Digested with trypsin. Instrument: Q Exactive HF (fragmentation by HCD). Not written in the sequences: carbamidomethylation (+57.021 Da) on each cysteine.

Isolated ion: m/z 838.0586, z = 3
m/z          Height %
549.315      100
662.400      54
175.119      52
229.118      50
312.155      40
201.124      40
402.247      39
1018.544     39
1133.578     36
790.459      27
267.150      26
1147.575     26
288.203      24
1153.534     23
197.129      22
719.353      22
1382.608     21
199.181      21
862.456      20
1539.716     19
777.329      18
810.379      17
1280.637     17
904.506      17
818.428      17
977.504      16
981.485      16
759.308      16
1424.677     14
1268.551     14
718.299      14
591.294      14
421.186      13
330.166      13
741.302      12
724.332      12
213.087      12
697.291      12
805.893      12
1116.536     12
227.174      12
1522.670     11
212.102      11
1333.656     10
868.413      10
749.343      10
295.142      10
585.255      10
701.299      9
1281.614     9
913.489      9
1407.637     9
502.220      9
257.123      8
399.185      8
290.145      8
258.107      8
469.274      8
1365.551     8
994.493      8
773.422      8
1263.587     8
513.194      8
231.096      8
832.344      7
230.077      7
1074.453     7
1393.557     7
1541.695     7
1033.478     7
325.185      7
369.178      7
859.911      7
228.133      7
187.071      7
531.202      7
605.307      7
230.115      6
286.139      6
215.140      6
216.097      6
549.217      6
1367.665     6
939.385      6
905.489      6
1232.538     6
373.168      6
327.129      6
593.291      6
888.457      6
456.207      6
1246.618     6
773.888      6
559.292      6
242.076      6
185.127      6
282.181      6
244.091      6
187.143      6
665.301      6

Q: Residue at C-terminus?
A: That is arginine (R).

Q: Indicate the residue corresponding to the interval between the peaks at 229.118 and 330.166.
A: The distance between the peaks is 101.048, which fits the residue mass of threonine (T), 101.048.

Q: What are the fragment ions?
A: y1 +R = 175.119 | y2 +L = 288.203 | y3 +N = 402.247 | y4 +F = 549.315 | y5 +I = 662.400 | y6 +Q = 790.459 | y7 +N = 904.506 | y8 +N = 1018.544 | y9 +D = 1133.578 | y10 +F = 1280.637 | y11 +S = 1367.665 | y12 +G = 1424.677 | y13 +D = 1539.716 | y15^2+ +PV = 868.413 | b2 +VE = 229.118 | b3 +T = 330.166 | b8 = 777.329 | b13 = 1232.538 | y6-NH3 = 773.422 | y9-NH3 = 1116.536 | y15-NH3^2+ = 859.911 | b3-H2O = 312.155 | b4-H2O = 399.185 | b8-H2O = 759.308 | a2 = 201.124 | int GE = 187.071 | int PV = 197.129 | int ET-H2O = 213.087 | int NL = 228.133 | int DN = 230.077 | int ET = 231.096 | int PVDG = 369.178 | int PVDGS = 456.207

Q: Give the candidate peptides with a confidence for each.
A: VETSSSGEPVDGSFDNNQIFNLR [99%]
Probable co-eluting peptide: FFNDGDYVQAVMDR/2 at m/z 838.87, with y2 = 290.145 | b2 = 295.142 | y3 = 421.186 | y5 = 591.294 | y6 = 719.353 | y8 = 981.485 | y10 = 1153.534 | y11 = 1268.551 | y12 = 1382.608